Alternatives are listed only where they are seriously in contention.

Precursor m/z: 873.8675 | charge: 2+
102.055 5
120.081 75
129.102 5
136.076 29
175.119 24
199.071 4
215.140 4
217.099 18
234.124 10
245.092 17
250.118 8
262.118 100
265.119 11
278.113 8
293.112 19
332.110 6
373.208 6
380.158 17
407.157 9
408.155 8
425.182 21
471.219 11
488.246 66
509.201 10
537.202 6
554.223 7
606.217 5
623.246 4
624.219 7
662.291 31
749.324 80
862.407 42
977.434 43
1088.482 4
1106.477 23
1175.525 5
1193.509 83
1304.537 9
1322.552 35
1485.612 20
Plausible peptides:
  FNYESEDISC(+71.04)PSER (confidence 90%)
Formula: C73H107N19O29S; Error: +0.1 ppm; Share of listed intensity explained: 91%; Cleavages seen: 10 of 13; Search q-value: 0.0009; Organism: Mus musculus; Order not shown by the fragments: F1-N2, P11-E13
Peak identities: Imm-E at 102.055, Imm-F at 120.081, Imm-Y at 136.076, y1 at 175.119, a2 at 234.124, b2-NH3 at 245.092, int(NY-CO) at 250.118, b2 at 262.118, int(YE-CO) at 265.119, int(NY) at 278.113, int(YE) at 293.112, int(SED) at 332.110, int(NYE) at 407.157, b3-NH3 at 408.155, b3 at 425.182, y4-NH3 at 471.219, y4 at 488.246, b4-NH3 at 537.202, b4 at 554.223, b5-H2O at 623.246, y5 at 662.291, y6 at 749.324, y7 at 862.407, y8 at 977.434, y9 at 1106.477, y10 at 1193.509, y11-H2O at 1304.537, y11 at 1322.552, y12 at 1485.612

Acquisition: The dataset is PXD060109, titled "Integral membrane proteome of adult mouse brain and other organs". Derived from Mus musculus. Label-free quantitative proteomics of integral membrane fractions from brain and other organs of adult wild-type mice, used to compare the abundance of calcium transport systems (PMCA, NCX, SERCA) across tissues. There is one run per tissue. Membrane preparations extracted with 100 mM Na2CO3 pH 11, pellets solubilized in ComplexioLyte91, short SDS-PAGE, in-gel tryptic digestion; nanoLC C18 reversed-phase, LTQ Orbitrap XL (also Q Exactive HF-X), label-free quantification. Recorded for this sample: genotype: wild type; material: intestine; extract: integral membrane fraction (carbonate-extracted); time: adult. Proteolysis: trypsin.